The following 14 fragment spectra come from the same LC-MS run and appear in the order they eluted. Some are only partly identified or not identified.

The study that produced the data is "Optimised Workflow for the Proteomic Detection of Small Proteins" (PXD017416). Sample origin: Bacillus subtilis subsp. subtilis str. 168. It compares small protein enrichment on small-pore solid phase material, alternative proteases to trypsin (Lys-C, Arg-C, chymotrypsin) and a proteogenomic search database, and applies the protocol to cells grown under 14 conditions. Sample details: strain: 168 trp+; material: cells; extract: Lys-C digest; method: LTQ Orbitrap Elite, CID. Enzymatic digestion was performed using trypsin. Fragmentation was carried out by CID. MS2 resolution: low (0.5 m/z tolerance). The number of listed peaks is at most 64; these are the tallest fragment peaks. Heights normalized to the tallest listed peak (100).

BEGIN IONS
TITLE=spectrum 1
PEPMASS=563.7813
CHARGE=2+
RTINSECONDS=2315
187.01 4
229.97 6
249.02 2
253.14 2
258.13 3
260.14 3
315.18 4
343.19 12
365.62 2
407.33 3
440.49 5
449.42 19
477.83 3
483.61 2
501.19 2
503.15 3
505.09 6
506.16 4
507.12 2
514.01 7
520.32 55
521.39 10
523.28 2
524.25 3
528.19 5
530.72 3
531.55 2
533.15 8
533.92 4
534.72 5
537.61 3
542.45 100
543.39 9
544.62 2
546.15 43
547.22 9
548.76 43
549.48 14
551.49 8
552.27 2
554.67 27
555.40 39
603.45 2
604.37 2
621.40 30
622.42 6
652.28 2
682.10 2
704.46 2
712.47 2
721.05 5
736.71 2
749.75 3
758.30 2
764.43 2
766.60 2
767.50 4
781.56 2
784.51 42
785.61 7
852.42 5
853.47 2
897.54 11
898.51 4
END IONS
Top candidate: [Carbamyl]-GELYTNMKK
Reliability: probable, 85%
Formula: C48H79N13O16S | Matched intensity: 38% | Bond coverage: 5 of 8 | Taxon: Bacillus subtilis
Matched peaks: y2-NH3 258.13, a3 315.18, b3 343.19, y7++ 449.42, y4 520.32, y4 isotope 521.39, precursor-H2O++ 554.67, y5 621.40, y5 isotope 622.42, y6-NH3 767.50, y6 784.51, y6 isotope 785.61, b7 852.42, b7 isotope 853.47, y7 897.54, y7 isotope 898.51

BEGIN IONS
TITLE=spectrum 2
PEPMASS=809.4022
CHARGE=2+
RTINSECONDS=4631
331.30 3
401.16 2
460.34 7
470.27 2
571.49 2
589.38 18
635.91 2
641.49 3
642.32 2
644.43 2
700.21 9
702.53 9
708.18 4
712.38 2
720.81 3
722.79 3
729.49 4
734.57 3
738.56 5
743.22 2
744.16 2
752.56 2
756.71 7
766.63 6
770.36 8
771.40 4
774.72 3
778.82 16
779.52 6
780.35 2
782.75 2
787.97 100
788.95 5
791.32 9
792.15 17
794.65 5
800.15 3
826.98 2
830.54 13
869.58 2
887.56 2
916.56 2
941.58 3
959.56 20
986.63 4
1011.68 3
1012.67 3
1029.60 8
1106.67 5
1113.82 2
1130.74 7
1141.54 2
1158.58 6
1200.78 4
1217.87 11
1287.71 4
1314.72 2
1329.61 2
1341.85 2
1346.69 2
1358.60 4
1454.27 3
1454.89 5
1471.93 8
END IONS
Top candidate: AAEESK[Carbamyl]EQIEEALK
Reliability: probable, 90%
Formula: C67H112N18O28 | Matched intensity: 35% | Bond coverage: 12 of 13 | Taxon: Bacillus subtilis
Matched peaks: y3 331.30, b4 401.16, b5-H2O 470.27, y5 589.38, b6-H2O 641.49, y6 702.53, y12++ 738.56, b7-H2O 770.36, y7 830.54, b8 916.56, y8-H2O 941.58, y8 959.56, b9-H2O 1011.68, b9-NH3 1012.67, b9 1029.60, y9 1130.74, b10-NH3 1141.54, b10 1158.58, y10 1217.87, b11 1287.71, y11 1346.69, b12 1358.60, b13 1471.93

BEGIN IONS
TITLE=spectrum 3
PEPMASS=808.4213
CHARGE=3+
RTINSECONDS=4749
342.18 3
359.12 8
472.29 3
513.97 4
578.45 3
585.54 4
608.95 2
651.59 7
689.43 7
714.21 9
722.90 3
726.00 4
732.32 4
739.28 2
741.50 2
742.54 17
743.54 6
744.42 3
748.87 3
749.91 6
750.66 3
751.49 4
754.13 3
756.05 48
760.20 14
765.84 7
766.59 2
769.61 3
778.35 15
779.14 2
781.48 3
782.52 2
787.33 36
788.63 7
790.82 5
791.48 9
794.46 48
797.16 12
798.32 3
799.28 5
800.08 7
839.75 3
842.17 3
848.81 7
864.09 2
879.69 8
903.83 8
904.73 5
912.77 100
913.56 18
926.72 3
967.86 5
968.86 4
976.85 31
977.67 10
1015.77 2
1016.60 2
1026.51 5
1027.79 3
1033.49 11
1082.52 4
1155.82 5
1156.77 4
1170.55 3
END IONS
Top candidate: [Carbamyl]-DAEIKPMVNQVEFHPRLTQK
Reliability: likely, 75%
Matched peaks: b3 359.12, b10++ 585.54, y6 742.54, y6 isotope 743.54, y19+++ 756.05, b19+++ 760.20, y14++ 864.09, y7 879.69, y15++ 912.77, y16++ 976.85, y8 1026.51, y17++ 1033.49, y9 1155.82, y9 isotope 1156.77

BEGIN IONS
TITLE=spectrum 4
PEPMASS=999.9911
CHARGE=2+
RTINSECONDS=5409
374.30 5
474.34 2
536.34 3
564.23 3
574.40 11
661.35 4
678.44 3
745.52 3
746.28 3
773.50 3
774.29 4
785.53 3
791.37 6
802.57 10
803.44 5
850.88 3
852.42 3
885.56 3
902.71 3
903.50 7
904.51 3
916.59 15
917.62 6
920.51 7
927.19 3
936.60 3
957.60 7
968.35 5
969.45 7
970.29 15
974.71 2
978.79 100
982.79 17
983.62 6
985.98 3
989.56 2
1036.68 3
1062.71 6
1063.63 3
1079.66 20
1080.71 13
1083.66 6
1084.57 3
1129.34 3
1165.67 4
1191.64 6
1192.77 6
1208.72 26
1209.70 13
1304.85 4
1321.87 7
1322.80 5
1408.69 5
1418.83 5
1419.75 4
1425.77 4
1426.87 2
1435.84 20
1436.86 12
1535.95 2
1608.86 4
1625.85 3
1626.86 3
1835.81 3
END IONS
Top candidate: YDADVNLEYNGK[Carbamyl]TVNLK
Reliability: probable, 90%
Formula: C87H135N23O31 | Matched intensity: 56% | Bond coverage: 9 of 16 | Taxon: Bacillus subtilis
Matched peaks: y3 374.30, a5 536.34, b5 564.23, y5 574.40, b6-NH3 661.35, b6 678.44, y6 745.52, b7-H2O 773.50, b7-NH3 774.29, y7-NH3 785.53, b7 791.37, y7 802.57, y7 isotope 803.44, b8-NH3 903.50, b8-NH3 isotope 904.51, y8 916.59, y8 isotope 917.62, b8 920.51, y9-NH3 1062.71, y9-NH3 isotope 1063.63, y9 1079.66, y9 isotope 1080.71, b9 1083.66, b9 isotope 1084.57, y10-NH3 1191.64, y10 1208.72, y10 isotope 1209.70, y11-NH3 1304.85, y11 1321.87, y11 isotope 1322.80, b12-NH3 1408.69, y12-NH3 1418.83, y12-NH3 isotope 1419.75, b12 1425.77, b12 isotope 1426.87, y12 1435.84, y12 isotope 1436.86, b14-NH3 1608.86, b14 1625.85

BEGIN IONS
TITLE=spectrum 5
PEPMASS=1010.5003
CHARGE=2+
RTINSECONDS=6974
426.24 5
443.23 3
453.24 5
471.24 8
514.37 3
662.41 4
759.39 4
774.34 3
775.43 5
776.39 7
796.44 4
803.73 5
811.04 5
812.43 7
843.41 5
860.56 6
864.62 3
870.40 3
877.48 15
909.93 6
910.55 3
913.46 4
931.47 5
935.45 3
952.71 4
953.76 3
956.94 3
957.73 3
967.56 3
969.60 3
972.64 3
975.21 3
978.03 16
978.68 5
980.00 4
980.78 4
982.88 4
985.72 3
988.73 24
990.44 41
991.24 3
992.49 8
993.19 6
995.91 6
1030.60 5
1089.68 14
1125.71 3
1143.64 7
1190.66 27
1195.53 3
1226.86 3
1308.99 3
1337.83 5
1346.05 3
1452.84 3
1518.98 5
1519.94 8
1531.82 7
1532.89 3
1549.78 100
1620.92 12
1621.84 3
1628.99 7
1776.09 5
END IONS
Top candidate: VGDQAPDFTVLTNSLE[Carbamidomethyl]EK
Reliability: unlikely, 35%
Lower-ranked matches: VGDQAPDFTVLTNSLEE[Carbamidomethyl]K - unlikely, 35%
Too few site-determining ions to place the modification firmly.
Matched peaks (best match): a5 443.23, b5-H2O 453.24, b5 471.24, y5 662.41, y6-NH3 759.39, y13++ 775.43, y6 776.39, y14++ 811.04, b8-H2O 812.43, y7 877.48, b9-H2O 913.46, b9 931.47, y8-H2O 972.64, y8 990.44, b10 1030.60, y9 1089.68, b11-H2O 1125.71, b11 1143.64, y10 1190.66, y11 1337.83, y12 1452.84, y13-H2O 1531.82, y13 1549.78, y14 1620.92, y14 isotope 1621.84

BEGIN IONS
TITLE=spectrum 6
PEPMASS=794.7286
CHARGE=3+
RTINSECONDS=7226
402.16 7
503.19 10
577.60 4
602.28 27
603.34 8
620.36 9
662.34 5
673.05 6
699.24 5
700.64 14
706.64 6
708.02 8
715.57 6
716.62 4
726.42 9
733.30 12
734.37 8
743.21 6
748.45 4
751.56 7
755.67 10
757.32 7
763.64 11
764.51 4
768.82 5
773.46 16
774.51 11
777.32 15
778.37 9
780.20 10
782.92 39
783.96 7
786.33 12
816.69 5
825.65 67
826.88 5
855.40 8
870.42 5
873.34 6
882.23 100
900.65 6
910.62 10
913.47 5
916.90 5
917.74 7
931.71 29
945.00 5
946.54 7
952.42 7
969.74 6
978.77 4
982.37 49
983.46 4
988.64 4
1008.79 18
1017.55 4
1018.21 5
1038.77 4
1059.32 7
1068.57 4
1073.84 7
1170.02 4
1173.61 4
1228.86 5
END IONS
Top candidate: [Carbamyl]-GFTATVIPNRGAWLEYETDAK
Reliability: likely, 75%
Matched peaks: b4-H2O 402.16, b5-H2O 503.19, b6-H2O 602.28, b6-H2O isotope 603.34, b6 620.36, b13++ 708.02, y6 726.42, b7 733.30, b14-H2O++ or y20-H2O+++ 755.67, y13++ 777.32, y14++ 825.65, y7 855.40, y15++ 882.23, b16++ 910.62, y16++ 931.71, y17++ 982.37, y18-H2O++ 1008.79, y18++ 1017.55, b12 1228.86

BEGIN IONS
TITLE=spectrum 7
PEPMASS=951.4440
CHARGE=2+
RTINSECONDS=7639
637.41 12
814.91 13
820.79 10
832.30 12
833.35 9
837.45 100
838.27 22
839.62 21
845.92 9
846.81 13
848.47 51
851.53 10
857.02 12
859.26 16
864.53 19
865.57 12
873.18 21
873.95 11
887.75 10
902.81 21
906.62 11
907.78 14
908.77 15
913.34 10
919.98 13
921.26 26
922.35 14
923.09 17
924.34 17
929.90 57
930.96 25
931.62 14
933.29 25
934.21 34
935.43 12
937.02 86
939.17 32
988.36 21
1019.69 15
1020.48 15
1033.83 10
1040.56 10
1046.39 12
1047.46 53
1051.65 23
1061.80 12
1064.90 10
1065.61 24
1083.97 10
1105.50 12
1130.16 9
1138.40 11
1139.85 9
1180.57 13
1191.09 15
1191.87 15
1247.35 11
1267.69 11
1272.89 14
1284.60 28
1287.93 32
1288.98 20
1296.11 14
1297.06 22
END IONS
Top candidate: [Carbamyl]-YGEQNSETISLDEFVK
Reliability: unlikely, 35%
Matched peaks: y5 637.41, y7 837.45, y7 isotope 838.27, y15++ 848.47, b7 851.53, b9-H2O 1047.46, y9 1051.65, b9 1065.61, y10 1180.57, y11 1267.69

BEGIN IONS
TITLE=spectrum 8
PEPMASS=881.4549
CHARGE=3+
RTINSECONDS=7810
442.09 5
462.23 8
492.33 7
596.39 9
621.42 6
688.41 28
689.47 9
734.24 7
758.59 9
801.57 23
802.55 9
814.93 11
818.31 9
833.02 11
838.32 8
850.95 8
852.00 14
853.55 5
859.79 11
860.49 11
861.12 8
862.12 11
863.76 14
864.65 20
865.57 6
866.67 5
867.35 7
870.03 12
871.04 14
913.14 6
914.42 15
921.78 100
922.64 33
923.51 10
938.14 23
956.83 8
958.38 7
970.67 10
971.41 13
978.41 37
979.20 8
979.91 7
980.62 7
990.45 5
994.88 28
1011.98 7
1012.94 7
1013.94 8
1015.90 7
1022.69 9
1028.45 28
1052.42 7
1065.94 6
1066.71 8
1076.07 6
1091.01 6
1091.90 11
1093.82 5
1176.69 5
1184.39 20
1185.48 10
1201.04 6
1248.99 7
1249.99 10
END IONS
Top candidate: [Carbamidomethyl]-RYDELPVRELWLVDIPEGEEK
Reliability: likely, 65%
Matched peaks: y4 462.23, b3 492.33, b4 621.42, y6 688.41, y6 isotope 689.47, b5 734.24, y7 801.57, y7 isotope 802.55, b12++ 814.93, b20+++ 833.02, b14++ 921.78, b15++ 978.41, y18++ 1076.07, b17++ 1091.01, b19++ 1184.39

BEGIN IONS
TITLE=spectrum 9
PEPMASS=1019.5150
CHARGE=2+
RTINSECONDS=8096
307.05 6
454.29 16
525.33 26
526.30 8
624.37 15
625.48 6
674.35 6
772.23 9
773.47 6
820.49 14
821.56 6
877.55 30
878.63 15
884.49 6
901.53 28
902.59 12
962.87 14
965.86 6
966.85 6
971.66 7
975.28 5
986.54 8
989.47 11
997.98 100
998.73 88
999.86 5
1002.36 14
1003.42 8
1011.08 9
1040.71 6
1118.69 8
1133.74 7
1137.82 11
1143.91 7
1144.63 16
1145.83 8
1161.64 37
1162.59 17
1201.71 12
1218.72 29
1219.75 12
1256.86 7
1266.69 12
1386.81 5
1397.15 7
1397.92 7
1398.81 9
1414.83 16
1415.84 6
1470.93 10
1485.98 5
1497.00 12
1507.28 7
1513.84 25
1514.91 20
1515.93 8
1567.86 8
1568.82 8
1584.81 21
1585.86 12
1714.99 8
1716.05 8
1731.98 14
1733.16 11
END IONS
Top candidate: [Carbamyl]-ARLMQEEIFGPVVAFC[Carbamidomethyl]K
Reliability: likely, 80%
Matched peaks: y3 454.29, y4 525.33, y4 isotope 526.30, y5 624.37, y7 820.49, y7 isotope 821.56, y8 877.55, y8 isotope 878.63, b7-NH3 884.49, b7 901.53, b7 isotope 902.59, y16++ 962.87, a8 986.54, a9 1133.74, y10 1137.82, b9-NH3 1144.63, b9-NH3 isotope 1145.83, b9 1161.64, b9 isotope 1162.59, b10-NH3 1201.71, b10 1218.72, b10 isotope 1219.75, y11 1266.69, a12 1386.81, b12 1414.83, b12 isotope 1415.84, b13 1513.84, b13 isotope 1514.91, b14-NH3 1567.86, b14-NH3 isotope 1568.82, b14 1584.81, b14 isotope 1585.86, b15-NH3 1714.99, b15-NH3 isotope 1716.05, b15 1731.98, b15 isotope 1733.16

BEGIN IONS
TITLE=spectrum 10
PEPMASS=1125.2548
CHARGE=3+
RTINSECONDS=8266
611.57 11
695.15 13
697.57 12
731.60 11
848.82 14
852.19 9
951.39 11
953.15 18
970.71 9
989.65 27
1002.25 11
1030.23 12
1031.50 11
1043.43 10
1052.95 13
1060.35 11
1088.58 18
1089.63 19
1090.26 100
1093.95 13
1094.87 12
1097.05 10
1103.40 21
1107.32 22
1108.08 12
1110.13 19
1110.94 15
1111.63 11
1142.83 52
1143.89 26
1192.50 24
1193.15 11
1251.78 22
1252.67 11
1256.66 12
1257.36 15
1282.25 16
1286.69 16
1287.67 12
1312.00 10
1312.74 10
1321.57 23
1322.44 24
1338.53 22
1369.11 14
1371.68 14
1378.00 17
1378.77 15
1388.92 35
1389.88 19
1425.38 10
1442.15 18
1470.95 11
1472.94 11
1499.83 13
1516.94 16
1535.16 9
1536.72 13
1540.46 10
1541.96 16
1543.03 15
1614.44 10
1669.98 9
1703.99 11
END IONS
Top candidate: SLRQIVTATGDGSIAAQSVQHYVEELQETLK via the M+2 peak
Reliability: confident, 98%
Formula: C145H239N41O51 | Matched intensity: 41% | Bond coverage: 15 of 30 | Taxon: Bacillus subtilis
Matched peaks: y11++ 695.15, b6 697.57, y6 731.60, y14++ 852.19, b9 970.71, y8 989.65, y9 1088.58, b11 or b22++ 1142.83, b23++ 1192.50, y10 1251.78, y10 isotope 1252.67, b24++ 1256.66, b13 1286.69, b25++ 1321.57, y25++ 1338.53, b26++ 1378.00, y11 1388.92, y11 isotope 1389.88, b27++ 1442.15, b15 1470.95, y12 1516.94, b16 1541.96, b16 isotope 1543.03, b17 1669.98

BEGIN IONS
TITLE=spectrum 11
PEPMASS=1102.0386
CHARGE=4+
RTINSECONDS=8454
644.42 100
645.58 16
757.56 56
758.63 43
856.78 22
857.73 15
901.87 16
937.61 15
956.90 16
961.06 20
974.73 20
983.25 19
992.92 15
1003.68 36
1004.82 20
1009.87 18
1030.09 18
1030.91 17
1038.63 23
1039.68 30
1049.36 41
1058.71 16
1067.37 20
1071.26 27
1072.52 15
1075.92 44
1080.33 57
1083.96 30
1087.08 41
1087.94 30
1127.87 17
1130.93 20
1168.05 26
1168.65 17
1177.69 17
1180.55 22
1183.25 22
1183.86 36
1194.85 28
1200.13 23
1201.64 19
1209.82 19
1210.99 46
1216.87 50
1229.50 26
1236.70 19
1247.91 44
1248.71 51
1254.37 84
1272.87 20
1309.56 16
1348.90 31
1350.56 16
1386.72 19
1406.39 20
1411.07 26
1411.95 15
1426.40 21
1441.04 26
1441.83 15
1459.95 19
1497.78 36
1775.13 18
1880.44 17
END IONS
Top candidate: AYRAMAYGEGPSYRSALDVVDDSYANGIYDEFVIPSVITK via the M+2 peak
Reliability: probable, 85%
Lower-ranked matches: AYRAMAYGEGPSYRSALDVVDDSYAN[Deamidated]GIYDEFVIPSVITK via the M+1 peak - unlikely, 5%
Deamidation and a 13C precursor both add about 1 Da.
Formula: C198H296N48O64S | Matched intensity: 30% | Bond coverage: 8 of 39 | Taxon: Bacillus subtilis
Matched peaks (best match): y6 644.42, y6 isotope 645.58, y7 757.56, y8 856.78, y8 isotope 857.73, b27+++ 961.06, y9 1003.68, y9 isotope 1004.82, b19++ 1030.09, b22++ 1194.85, b12-H2O 1236.70, y11 1247.91, b12 or b34+++ 1254.37, b27++ 1441.04, b34++ 1880.44

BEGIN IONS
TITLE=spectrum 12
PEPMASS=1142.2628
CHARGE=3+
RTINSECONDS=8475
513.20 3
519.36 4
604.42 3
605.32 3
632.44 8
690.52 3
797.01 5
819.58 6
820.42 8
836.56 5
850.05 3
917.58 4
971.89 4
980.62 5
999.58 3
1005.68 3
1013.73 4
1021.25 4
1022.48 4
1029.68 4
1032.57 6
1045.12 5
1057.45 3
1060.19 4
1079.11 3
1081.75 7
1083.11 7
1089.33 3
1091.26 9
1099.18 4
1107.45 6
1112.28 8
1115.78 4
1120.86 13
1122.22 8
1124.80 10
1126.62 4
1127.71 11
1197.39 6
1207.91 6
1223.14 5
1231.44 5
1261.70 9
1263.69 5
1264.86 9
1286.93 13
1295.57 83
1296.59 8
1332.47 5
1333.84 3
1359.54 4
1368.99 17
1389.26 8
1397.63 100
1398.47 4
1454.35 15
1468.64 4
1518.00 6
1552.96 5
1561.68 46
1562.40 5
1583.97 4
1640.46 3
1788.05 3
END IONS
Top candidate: [Carbamidomethyl]-FVSQIGFPVIVRPAYTLGGTGGGIC[Carbamidomethyl]SNETELK
Reliability: unlikely, 35%
Matched peaks: b4 519.36, b5 632.44, y16++ 797.01, b7-NH3 819.58, y7 820.42, b7 836.56, y8 980.62, b9 1032.57, y21++ 1091.26, b10-H2O 1127.71, y23++ 1197.39, y12 1264.86, y25++ 1295.57, y26++ 1368.99, y27++ 1397.63, y29++ 1518.00, y30++ 1561.68

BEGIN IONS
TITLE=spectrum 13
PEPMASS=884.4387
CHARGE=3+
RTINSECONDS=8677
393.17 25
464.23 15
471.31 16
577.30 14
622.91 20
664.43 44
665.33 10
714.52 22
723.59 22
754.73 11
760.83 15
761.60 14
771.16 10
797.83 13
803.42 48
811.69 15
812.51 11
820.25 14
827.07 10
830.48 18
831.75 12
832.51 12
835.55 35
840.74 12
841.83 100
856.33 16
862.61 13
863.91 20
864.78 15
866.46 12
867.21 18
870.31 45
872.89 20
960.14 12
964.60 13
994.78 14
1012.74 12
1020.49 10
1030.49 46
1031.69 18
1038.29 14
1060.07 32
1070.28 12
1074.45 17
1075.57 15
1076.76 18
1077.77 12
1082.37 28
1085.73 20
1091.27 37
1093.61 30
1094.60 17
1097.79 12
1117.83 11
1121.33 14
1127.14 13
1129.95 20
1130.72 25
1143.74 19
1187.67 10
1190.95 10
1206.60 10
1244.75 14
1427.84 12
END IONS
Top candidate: VGDQAPDFTVLTNSLEEK[Carbamyl]SLADMK
Reliability: probable, 90%
Formula: C113H183N29O42S | Matched intensity: 41% | Bond coverage: 15 of 23 | Taxon: Bacillus subtilis
Matched peaks: y3 393.17, y4 464.23, b5 471.31, y5 577.30, b12++ 622.91, y6 664.43, b14-H2O++ 714.52, b14++ 723.59, b15-H2O++ 771.16, y14++ 811.69, b8 830.48, y7 835.55, y8 964.60, b18++ 994.78, b10 1030.49, b10 isotope 1031.69, b19++ 1038.29, b20-H2O++ 1085.73, y19++ 1091.27, y9 1093.61, b21-H2O++ 1121.33, b11 1143.74, b22++ 1187.67, y21++ 1190.95, y10 1206.60

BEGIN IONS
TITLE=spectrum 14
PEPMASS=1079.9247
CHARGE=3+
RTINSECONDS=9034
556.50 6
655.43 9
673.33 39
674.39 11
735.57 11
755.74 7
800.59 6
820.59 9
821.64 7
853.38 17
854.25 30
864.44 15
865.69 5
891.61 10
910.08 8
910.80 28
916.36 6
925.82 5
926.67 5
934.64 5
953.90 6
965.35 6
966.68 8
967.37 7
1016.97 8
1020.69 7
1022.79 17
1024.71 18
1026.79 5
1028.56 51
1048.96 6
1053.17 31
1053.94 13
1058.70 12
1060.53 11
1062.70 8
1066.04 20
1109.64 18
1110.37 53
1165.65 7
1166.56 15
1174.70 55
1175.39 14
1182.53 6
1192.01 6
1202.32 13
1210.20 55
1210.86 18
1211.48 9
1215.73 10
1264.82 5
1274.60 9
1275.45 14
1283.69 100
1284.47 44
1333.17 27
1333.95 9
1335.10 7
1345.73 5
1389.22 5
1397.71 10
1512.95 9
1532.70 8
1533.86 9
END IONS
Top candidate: [Carbamyl]-IGMTQVFAENGDLIPVTVIEAAPNVVLQKK
Reliability: unlikely, 35%
Matched peaks: y12++ or b6-H2O 655.43, b6 673.33, b6 isotope 674.39, y14++ 755.74, b7 820.59, y16++ 853.38, b8 891.61, y17++ 910.08, y18++ 966.68, b9 1020.69, y21++ 1109.64, y24++ 1283.69, y25++ 1333.17, y28++ 1512.95, b14 1532.70, b14 isotope 1533.86